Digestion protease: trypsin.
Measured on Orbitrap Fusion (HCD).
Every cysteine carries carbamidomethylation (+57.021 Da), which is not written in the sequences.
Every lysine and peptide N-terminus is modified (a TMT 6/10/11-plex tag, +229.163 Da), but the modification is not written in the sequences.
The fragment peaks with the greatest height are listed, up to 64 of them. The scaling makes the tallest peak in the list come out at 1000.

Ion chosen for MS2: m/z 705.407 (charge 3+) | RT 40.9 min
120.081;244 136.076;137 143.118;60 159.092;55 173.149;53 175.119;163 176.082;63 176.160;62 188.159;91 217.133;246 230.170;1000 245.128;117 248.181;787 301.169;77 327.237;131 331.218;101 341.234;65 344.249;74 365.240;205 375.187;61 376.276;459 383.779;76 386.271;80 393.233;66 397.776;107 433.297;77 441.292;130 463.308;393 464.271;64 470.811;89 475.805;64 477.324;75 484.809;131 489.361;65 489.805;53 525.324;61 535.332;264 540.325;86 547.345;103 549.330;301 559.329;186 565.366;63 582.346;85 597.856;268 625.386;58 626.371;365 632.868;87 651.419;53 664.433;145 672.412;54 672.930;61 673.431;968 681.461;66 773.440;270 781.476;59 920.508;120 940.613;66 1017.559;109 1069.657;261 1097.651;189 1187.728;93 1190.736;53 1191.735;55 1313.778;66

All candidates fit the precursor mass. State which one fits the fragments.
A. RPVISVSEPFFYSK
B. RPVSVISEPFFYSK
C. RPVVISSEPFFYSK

Option: C; peptide: RPVVISSEPFFYSK.

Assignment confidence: secure
Fragment annotation: 120.081 is Imm-F, 136.076 is Imm-Y, 230.170 is intact tag, 341.234 is b4++, 376.276 is y1, 386.271 is b1, 397.776 is b5++, 441.292 is b6++, 463.308 is y2, 475.805 is b7-H2O++, 484.809 is b7++, 540.325 is b8-H2O++, 549.330 is b8++, 565.366 is b3-NH3, 597.856 is b9++, 626.371 is y3, 664.433 is b4-NH3, 681.461 is b4, 773.440 is y4, 920.508 is y5, 1017.559 is y6, 1069.657 is a8, 1097.651 is b8